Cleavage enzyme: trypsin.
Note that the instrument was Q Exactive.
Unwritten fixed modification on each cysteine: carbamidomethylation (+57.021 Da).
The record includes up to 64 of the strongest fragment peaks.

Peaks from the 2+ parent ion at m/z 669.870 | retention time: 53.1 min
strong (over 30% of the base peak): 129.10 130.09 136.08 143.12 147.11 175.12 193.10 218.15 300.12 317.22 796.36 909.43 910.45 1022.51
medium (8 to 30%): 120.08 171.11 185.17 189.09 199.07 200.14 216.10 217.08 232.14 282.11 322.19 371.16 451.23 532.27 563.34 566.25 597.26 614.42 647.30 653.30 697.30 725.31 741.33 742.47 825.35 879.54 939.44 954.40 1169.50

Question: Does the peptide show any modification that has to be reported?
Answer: Negative.

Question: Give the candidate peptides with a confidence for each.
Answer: DTTAAHQALLVAK
Posterior probability: 99%

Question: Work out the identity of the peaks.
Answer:
ion	m/z
y1-18	129.10
y1-17	130.09
internal VA-28	143.12
y1	147.11
internal VA	171.11
a2	189.09
b2-18	199.07
y2-18	200.14
b2	217.08
y2	218.15
b3-18	300.12
y3	317.22
b4-18	371.16
b6	597.26
y6	614.42
b7	725.31
y7	742.47
b8	796.36
y8	879.54
b9	909.43
b10	1022.51